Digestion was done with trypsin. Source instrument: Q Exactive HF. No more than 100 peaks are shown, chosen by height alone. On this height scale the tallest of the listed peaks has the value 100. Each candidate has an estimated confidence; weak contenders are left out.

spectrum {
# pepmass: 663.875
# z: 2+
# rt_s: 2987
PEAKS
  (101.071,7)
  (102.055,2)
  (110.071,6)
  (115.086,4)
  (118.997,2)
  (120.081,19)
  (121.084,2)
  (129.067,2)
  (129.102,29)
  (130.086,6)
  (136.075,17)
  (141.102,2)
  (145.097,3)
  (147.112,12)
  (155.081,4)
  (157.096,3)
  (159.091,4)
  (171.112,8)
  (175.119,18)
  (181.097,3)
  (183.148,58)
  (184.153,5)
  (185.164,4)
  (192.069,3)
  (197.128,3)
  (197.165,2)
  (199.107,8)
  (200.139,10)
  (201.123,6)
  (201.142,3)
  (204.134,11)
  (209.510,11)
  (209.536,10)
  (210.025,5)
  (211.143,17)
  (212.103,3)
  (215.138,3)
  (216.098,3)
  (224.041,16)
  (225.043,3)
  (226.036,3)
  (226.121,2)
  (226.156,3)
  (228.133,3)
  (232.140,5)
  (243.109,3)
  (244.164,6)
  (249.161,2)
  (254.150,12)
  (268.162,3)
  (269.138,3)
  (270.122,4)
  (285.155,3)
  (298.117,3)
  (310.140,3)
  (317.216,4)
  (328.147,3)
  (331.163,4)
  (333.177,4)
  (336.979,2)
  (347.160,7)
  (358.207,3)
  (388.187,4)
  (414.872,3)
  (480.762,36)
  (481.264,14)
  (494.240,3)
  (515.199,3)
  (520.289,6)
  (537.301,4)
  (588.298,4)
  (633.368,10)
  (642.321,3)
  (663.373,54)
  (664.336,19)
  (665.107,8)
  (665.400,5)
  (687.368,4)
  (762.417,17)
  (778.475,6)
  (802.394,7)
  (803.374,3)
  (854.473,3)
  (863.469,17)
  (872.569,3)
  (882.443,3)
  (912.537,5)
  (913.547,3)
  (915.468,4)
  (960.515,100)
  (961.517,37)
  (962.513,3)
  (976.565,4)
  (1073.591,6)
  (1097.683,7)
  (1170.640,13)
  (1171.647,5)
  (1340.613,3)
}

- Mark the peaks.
  175.119 y1, 520.289 y4, 633.368 y5, 762.417 y6, 863.469 y7, 960.515 y8, 480.762 y8 2+, 1073.591 y9, 537.301 y9 2+, 1170.640 y10, 157.096 b2, 254.150 b3, 129.102 a2, 226.156 a3, 310.140 int PTE-H2O, 328.147 int PTE, 102.055 E immonium, 481.264 y8 2+ isotope, 961.517 y8 isotope, 962.513 y8 2nd isotope, 1171.647 y10 isotope

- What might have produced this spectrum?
  GVPLPTELMLTR, probability 99%

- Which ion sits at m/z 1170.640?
  What appears at m/z 1170.640 is y10, namely the last 10 residues (PLPTELMLTR), charge 1+.

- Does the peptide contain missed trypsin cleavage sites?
  No site was missed.

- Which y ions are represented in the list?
  y1, y4, y5, y6, y7, y8, y9 and y10.

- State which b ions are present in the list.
  b2 and b3.